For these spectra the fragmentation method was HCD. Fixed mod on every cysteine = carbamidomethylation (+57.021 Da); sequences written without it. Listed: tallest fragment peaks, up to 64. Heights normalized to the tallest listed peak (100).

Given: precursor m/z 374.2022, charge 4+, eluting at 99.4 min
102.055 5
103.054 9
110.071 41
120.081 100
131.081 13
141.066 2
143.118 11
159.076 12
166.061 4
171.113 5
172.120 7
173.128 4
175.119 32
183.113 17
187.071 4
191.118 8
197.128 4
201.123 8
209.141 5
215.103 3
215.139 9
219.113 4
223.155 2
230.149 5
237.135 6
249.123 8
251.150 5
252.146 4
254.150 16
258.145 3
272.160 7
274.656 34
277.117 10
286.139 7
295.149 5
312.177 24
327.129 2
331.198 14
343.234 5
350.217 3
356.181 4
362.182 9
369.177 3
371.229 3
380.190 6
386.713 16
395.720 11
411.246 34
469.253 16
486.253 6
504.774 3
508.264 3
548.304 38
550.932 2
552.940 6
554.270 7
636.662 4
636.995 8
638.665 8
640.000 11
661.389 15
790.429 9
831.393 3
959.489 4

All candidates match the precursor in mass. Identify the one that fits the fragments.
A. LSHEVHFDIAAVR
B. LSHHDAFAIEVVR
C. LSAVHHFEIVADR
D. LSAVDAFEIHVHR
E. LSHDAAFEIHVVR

Candidate D. Matching the b and y ions to the spectrum gives 2 for A, 2 for B, 4 for C, 15 for D and 2 for E.

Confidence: very strong, 99%
Ions assigned:
ion	m/z
y1	175.119
y2	312.177
y3	411.246
y4	548.304
y4++	274.656
y5	661.389
y5++	331.198
y6	790.429
y6++	395.720
y7++	469.253
y8++	504.774
b2	201.123
b3	272.160
b4	371.229
b5	486.253
y2-NH3	295.149
y6-H2O++	386.713
b2-H2O	183.113
b3-H2O	254.150
a2	173.128
a4	343.234
internal SA-CO	131.081
internal SA-H2O	141.066
internal AV-CO	143.118
internal SA	159.076
internal AV	171.113
internal DA	187.071
internal AF-CO	191.118
internal HV-CO	209.141
internal VD	215.103
internal AF	219.113
internal IH-CO	223.155
internal HV	237.135
internal FE-CO	249.123
internal IH	251.150
internal SAV	258.145
internal FE	277.117
internal AVD	286.139
internal IHV	350.217
internal EIH-H2O	362.182
internal EIH	380.190
immonium E	102.055
immonium H	110.071
immonium F	120.081